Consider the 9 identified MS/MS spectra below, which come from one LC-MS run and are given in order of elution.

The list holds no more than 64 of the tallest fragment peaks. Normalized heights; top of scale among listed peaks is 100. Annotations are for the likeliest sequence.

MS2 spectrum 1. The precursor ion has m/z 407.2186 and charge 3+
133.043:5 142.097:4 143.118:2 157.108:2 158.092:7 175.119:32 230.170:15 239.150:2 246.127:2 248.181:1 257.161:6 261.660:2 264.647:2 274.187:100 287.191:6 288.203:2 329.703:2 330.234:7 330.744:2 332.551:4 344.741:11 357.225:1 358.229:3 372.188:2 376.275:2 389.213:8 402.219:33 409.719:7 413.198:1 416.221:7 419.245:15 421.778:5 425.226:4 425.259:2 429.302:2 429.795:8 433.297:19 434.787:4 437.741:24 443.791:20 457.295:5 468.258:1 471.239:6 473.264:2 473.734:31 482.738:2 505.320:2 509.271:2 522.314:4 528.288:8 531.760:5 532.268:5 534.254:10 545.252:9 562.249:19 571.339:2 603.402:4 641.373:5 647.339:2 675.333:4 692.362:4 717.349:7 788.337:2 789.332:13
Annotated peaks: y1 +R (175.119), y2 +V (274.187), y3 +D (389.213), y5 2+ +LR (329.703), y6 2+ +C[Carbamidomethyl] (409.719), b1 +[TMT6plex]-G (287.191), b2 +D (402.219), b3 +C[Carbamidomethyl] (562.249), b4 +L (675.333), b5 2+ +R (416.221), b6 2+ +D (473.734), y1-H2O (157.108), y1-NH3 (158.092), y2-NH3 (257.161), y3-NH3 (372.188), y4-NH3 (528.288), y4-NH3 2+ (264.647), y5-NH3 (641.373), a3 (534.254), a4 (647.339), internal DC[Carbamidomethyl]LR (545.252), C(cam) immonium (133.043), tag ion (230.170)
Possible identities:
- [TMT6plex]-GDC[Carbamidomethyl]LRDVR (0.99)

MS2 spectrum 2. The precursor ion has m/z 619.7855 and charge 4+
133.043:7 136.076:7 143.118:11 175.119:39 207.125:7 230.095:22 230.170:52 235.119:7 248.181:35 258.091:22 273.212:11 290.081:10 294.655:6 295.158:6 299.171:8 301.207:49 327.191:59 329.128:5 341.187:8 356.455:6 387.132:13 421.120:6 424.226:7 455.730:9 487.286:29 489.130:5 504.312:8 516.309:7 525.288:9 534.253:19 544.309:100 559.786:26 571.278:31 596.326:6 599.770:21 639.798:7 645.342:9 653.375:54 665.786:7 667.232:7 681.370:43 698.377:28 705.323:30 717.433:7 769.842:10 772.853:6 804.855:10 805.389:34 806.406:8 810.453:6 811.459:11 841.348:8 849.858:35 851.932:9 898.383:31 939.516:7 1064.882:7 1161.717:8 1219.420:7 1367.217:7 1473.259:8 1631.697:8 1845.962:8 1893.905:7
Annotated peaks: y1 +R (175.119), y4 2+ +PC[Carbamidomethyl]R (294.655), y9 2+ (559.786), y10 2+ +C[Carbamidomethyl] (639.798), y11 2+ +M (705.323), y12 2+ +E (769.842), y13 2+ +C[Carbamidomethyl] (849.858), y14 2+ +P (898.383), b1 +[TMT6plex]-A (301.207), b2 +W (487.286), b3 +G (544.309), b4 +H (681.370), b4 2+ (341.187), b7 2+ +PC[Carbamidomethyl]E (534.253), b8 2+ +M (599.770), y4-NH3 (571.278), y6-NH3 (805.389), y13-NH3 2+ (841.348), a1 (273.212), a3 (516.309), a4 (653.375), internal HP-CO (207.125), internal PC[Carbamidomethyl]-CO (230.095), internal HP (235.119), internal PC[Carbamidomethyl] (258.091), internal C[Carbamidomethyl]E (290.081), internal C[Carbamidomethyl]PA (329.128), internal PC[Carbamidomethyl]E (387.132), internal C[Carbamidomethyl]EM (421.120), C(cam) immonium (133.043), tag ion (230.170)
Possible identities:
- [TMT6plex]-AWGHPC[Carbamidomethyl]EMC[Carbamidomethyl]PAQPHPC[Carbamidomethyl]RR (0.99)

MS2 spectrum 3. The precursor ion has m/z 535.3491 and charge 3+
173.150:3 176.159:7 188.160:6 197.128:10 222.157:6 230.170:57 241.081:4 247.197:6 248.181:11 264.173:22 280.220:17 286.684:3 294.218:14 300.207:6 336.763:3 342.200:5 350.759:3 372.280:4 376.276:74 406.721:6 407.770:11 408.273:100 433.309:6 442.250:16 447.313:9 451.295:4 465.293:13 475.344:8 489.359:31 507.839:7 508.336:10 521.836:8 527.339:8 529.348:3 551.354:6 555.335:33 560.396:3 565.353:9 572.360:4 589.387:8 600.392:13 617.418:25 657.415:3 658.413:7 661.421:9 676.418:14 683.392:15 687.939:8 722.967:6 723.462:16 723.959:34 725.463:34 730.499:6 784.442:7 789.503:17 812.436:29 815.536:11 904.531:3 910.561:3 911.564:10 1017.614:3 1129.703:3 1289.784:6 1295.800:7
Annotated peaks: y1 +K[TMT6plex] (376.276), y2 +V (475.344), y5 +NSI (789.503), y7 +VE (1017.614), b1 2+ +[TMT6plex]-K[TMT6plex] (294.218), b3 +VE (815.536), b3 2+ (408.273), b4 2+ +N (465.293), b6 +SI (1129.703), b6 2+ (565.353), b4-H2O (911.564), prec-H2O 3+ (529.348), tag ion (230.170)
Possible identities:
- [TMT6plex]-K[TMT6plex]VENSIVK[TMT6plex] (0.95)

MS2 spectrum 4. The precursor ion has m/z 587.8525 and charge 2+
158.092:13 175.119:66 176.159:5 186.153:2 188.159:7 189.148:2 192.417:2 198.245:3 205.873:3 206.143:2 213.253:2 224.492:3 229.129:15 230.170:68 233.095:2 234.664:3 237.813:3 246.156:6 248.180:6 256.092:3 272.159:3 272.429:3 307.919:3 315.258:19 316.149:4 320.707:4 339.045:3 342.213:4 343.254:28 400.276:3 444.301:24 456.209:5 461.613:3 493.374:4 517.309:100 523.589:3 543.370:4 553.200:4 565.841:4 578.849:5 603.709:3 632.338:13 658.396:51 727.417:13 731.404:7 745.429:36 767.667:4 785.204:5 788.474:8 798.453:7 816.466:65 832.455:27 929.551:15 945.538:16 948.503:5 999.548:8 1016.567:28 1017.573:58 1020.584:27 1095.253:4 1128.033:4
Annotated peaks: y1 +R (175.119), y2 +A (246.156), y5 +SAI (517.309), y6 +D (632.338), y7 +V (731.404), y8 +T (832.455), b1 +[TMT6plex]-L (343.254), b2 +T (444.301), b3 +V (543.370), b4 +D (658.396), b5 +S (745.429), b6 +A (816.466), b7 +I (929.551), y1-NH3 (158.092), y2-NH3 (229.129), y3-NH3 (342.213), b5-H2O (727.417), b6-H2O (798.453), a1 (315.258), a6 (788.474), prec-H2O 2+ (578.849), internal SAI (272.159), internal TVD (316.149), tag ion (230.170)
Possible identities:
- [TMT6plex]-LTVDSAIAR (0.99)

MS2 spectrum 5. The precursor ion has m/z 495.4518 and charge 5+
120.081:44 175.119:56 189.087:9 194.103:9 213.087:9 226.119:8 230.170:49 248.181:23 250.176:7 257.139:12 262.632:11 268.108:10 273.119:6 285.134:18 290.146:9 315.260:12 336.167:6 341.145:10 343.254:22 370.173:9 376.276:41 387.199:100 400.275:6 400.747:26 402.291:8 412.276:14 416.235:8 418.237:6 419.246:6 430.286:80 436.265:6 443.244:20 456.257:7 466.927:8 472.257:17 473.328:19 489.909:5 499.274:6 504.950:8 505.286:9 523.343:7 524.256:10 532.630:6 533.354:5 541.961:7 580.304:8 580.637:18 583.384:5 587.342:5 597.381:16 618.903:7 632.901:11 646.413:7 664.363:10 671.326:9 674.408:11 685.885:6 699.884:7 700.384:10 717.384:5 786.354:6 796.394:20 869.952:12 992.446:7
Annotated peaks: y1 +R (175.119), y2 +D (290.146), y3 +P (387.199), y3 2+ (194.103), y4 +H (524.256), y4 2+ (262.632), y5 +F (671.326), y5 2+ (336.167), y6 +D (786.354), b1 +[TMT6plex]-L (343.254), b2 +S (430.286), b4 +PF (674.408), y2-NH3 (273.119), y3-NH3 (370.173), b2-H2O (412.276), a1 (315.260), a2 (402.291), a4 (646.413), internal PD (213.087), internal PQ (226.119), internal FH-CO (257.139), internal FH (285.134), internal PQD (341.145), internal ADIR (456.257), F immonium (120.081), tag ion (230.170)
Possible identities:
- [TMT6plex]-LSPFM[Oxidation]ADIRDAPQDFHPDR (0.90)

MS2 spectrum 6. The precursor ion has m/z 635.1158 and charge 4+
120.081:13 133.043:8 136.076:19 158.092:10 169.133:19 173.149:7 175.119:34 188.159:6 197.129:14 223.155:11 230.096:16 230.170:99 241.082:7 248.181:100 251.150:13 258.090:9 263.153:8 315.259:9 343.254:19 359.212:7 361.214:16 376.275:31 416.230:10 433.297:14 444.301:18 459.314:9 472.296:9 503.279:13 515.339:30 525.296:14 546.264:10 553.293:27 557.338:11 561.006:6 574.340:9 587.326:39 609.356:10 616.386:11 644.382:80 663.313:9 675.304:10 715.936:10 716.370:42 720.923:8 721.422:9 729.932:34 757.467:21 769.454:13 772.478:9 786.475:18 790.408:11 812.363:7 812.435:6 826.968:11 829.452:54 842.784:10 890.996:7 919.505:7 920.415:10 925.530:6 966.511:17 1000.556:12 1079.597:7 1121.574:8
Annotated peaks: y1 +R (175.119), y5 (587.326), y6 +E (716.370), y7 +L (829.452), y8 +H (966.511), y9 +L (1079.597), y11 2+ +TK[TMT6plex] (769.454), y12 2+ +D (826.968), y13 2+ +Q (890.996), b1 +[TMT6plex]-L (343.254), b2 +T (444.301), b3 +A (515.339), b4 +E (644.382), b5 +L (757.467), b7 +QD (1000.556), b9 2+ +TK[TMT6plex] (729.932), b10 2+ +L (786.475), y1-NH3 (158.092), b9-H2O 2+ (720.923), b9-NH3 2+ (721.422), a1 (315.259), a4 (616.386), internal LH-CO (223.155), internal LH (251.150), internal TK[TMT6plex] (459.314), internal DTK[TMT6plex] (574.340), tag ion (230.170)
Possible identities:
- [TMT6plex]-LTAELQDTK[TMT6plex]LHLEGQQVR (0.99)

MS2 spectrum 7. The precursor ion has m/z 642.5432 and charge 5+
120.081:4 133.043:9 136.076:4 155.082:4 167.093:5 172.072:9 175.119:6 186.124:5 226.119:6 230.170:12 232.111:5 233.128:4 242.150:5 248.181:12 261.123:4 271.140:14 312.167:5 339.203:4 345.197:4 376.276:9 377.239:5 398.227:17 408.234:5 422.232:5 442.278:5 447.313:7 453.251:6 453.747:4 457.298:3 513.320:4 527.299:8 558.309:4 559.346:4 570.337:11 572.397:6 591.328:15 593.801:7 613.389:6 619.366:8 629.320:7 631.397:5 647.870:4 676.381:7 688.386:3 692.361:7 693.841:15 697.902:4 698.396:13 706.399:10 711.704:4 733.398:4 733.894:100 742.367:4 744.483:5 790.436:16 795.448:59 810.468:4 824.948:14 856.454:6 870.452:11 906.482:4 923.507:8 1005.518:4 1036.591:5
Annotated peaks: y1 +R (175.119), b1 +[TMT6plex]-D (345.197), b3 +VN (558.309), b7 2+ (527.299), b8 2+ +Q (591.328), b9 2+ +L (647.870), b10 2+ +G (676.381), b11 2+ +D (733.894), b12 2+ +I (790.436), b13 2+ +C[Carbamidomethyl] (870.452), b16 2+ +VGN (1005.518), y4-CH4SO (442.278), y6-CH4SO (570.337), y8-CH4SO (698.396), y9-CH4SO (795.448), y10-CH4SO (923.507), y11-CH4SO (1036.591), b5-NH3 (810.468), internal PGA (226.119), internal GAI (242.150), internal VGN (271.140), internal LQP (339.203), C(cam) immonium (133.043), tag ion (230.170)
Possible identities:
- [TMT6plex]-DVNLRPEQLGDIC[Carbamidomethyl]VGNVLQPGAGAIM[Oxidation]AR (0.90)

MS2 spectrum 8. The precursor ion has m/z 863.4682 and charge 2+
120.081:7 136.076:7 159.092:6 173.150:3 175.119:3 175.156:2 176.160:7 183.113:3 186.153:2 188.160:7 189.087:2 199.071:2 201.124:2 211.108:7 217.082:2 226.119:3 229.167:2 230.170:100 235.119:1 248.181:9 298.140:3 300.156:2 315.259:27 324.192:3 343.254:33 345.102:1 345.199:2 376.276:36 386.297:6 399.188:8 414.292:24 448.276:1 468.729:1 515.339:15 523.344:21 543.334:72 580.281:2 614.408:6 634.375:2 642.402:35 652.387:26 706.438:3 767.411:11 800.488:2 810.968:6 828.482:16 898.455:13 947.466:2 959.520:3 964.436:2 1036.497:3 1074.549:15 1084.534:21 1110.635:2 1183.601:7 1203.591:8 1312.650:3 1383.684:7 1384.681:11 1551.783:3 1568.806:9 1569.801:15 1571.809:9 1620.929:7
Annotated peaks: y1 +K[TMT6plex] (376.276), y2 +F (523.344), y3 +E (652.387), y4 +D (767.411), y5 +M (898.455), y6 +W (1084.534), y7 +V (1183.601), y8 +E (1312.650), y9 +A (1383.684), b1 +[TMT6plex]-L (343.254), b2 +A (414.292), b3 +E (543.334), b4 +V (642.402), b5 +W (828.482), b6 +M (959.520), b7 +D (1074.549), b8 +E (1203.591), y3-H2O (634.375), a1 (315.259), a2 (386.297), a3 (515.339), a4 (614.408), a5 (800.488), internal AEV (300.156), F immonium (120.081), W immonium (159.092), tag ion (230.170), y9 isotope (1384.681)
Possible identities:
- [TMT6plex]-LAEVWMDEFK[TMT6plex] (0.99)

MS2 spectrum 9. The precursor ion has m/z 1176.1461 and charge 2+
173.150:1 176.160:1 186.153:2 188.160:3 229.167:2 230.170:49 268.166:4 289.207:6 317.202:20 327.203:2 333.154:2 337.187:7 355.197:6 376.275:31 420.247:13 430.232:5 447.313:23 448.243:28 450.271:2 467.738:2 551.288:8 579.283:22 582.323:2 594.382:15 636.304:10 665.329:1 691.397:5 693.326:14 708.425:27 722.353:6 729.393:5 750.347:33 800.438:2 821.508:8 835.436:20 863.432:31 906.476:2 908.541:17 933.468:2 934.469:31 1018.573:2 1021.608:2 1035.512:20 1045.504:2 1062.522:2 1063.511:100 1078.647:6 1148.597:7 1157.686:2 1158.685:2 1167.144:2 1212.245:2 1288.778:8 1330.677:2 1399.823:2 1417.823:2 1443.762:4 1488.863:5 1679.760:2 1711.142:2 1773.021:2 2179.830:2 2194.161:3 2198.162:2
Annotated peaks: y1 +K[TMT6plex] (376.275), y2 +A (447.313), y3 +F (594.382), y4 +N (708.425), y5 +I (821.508), y6 +S (908.541), y8 +GL (1078.647), y10 +IP (1288.778), y11 +E (1417.823), y12 +A (1488.863), y16 (1773.021), b1 +[TMT6plex]-S (317.202), b2 +M (448.243), b3 +M (579.283), b4 +G (636.304), b5 +G (693.326), b6 +G (750.347), b7 +L (863.432), b8 +A (934.469), b9 +E (1063.511), b12 +IPG (1330.677), b13 +L (1443.762), y4-NH3 (691.397), y9-H2O (1157.686), y11-H2O (1399.823), b2-H2O (430.232), b9-H2O (1045.504), a1 (289.207), a2 (420.247), a3 (551.288), a5 (665.329), a6 (722.353), a7 (835.436), a8 (906.476), a9 (1035.512), prec-H2O 2+ (1167.144), internal IPG (268.166), internal NFA (333.154), internal PGLS (355.197), internal PGLSIN (582.323), tag ion (230.170), y9-H2O isotope (1158.685)
Possible identities:
- [TMT6plex]-SMMGGGLAEIPGLSINFAK[TMT6plex] (0.99)

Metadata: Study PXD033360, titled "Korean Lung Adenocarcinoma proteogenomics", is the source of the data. The biological material was derived from Homo sapiens. Experimental condition: material: lung tissue; clinical group: never-smoker lung adenocarcinoma without EGFR or ALK alteration; extract: tryptic peptides, high-pH reversed-phase fraction, global proteome; fraction: 22. Proteins were cut into peptides with trypsin. Acquisition details: instrument Q Exactive, fragmentation HCD.